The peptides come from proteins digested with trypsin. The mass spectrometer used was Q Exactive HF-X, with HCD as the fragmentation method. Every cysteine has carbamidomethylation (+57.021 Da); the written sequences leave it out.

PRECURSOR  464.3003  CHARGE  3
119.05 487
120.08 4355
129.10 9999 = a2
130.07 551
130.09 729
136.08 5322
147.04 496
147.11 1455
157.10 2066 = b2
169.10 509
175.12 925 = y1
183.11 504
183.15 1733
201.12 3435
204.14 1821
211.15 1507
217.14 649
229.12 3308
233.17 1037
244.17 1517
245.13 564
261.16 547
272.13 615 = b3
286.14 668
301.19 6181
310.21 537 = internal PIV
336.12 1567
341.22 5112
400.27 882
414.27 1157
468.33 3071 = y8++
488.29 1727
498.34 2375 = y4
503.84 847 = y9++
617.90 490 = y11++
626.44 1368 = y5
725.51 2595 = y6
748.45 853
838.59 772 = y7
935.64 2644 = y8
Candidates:
  GVDLAPIVKPLLR (99%)
PTMs: none
Formula: C65H115N17O16
Theoretical neutral mass: 1389.8708 Da
Observed mass: 1389.879 Da
Order taken from the database: G1-V2, P10-L12